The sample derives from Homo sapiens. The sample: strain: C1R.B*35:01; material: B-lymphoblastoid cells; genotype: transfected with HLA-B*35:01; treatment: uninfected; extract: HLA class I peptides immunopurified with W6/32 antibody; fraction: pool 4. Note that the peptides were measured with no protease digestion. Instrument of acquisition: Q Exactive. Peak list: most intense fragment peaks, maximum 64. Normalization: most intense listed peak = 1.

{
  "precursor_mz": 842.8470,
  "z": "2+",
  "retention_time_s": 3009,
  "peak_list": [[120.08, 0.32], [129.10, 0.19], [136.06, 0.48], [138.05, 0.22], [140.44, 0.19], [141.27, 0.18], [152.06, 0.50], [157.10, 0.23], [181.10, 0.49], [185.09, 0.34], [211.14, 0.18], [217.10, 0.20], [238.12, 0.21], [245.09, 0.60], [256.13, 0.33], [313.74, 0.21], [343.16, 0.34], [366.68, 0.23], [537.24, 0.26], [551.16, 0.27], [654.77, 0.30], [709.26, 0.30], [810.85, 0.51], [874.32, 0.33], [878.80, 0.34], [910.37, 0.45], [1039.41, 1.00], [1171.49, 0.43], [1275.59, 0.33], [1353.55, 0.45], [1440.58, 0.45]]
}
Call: M(+15.99)PSSNIEEEDSHFF (fairly high)
Mods: oxidation on M1; Theoretical neutral mass: 1683.6723 Da; Intensity explained: 39%; Cleavages seen: 5 of 13; Protein: Keratinocyte-associated transmembrane protein 2 (KCT2, Q8NC54); Organism: Homo sapiens; Observed mass: 1683.679 Da
Fragment assignments: Imm-F (120.08), b2-CH4SO (181.10), a2 (217.10), b2 (245.09), y4 (537.24), y7 (910.37), y8 (1039.41), y11 (1353.55), y12 (1440.58)